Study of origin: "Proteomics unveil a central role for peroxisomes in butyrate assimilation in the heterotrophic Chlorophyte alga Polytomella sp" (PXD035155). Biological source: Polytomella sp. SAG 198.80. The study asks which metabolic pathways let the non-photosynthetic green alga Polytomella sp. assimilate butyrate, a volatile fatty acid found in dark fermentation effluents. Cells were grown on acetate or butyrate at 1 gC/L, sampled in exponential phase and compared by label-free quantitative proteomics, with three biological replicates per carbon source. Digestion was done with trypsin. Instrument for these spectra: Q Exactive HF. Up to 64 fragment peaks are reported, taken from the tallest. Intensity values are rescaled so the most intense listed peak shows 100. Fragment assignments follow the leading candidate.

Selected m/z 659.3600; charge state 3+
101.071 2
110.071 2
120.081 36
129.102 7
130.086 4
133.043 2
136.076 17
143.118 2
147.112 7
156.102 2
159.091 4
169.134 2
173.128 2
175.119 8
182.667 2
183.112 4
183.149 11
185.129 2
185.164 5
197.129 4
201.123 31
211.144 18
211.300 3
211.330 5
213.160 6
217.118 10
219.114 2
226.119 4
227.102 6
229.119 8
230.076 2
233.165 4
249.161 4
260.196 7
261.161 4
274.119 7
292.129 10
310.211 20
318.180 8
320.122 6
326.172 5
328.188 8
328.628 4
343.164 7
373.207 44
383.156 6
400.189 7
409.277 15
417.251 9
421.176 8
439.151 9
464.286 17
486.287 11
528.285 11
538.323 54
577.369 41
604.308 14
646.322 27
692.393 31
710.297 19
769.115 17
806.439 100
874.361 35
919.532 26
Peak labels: 101.071: immonium Q, 120.081: immonium F, 129.102: y1-H2O, 130.086: y1-NH3, 136.076: immonium Y, 147.112: y1, 183.149: IP-CO internal, 185.164: IV-CO internal, 201.123: a2, 211.144: IP internal, 213.160: IV internal, 229.119: b2, 230.076: ND internal, 233.165: FL-CO internal, 260.196: y2, 261.161: FL internal, 292.129: YQ internal, 310.211: PIV internal, 318.180: IGF internal, 326.172: b3, 328.188: VVE internal, 409.277: PIVV internal, 464.286: y4, 538.323: b5, 577.369: y5, 692.393: y6, 806.439: y7, 919.532: y8
First choice: DIPIVVEYQINDIGFLK 99%
Mods: none
Precursor mass error: -4.3 ppm
Explained intensity: 62%
Protein: DNA sliding clamp PCNA (PPAR00522_LOCUS1929, A0A6U0TM54)
Location: 235-251
Measured neutral mass: 1975.058 Da
Order not fixed by the main ion series: D1-I2, I4-V5, V6-Q9, G14-F15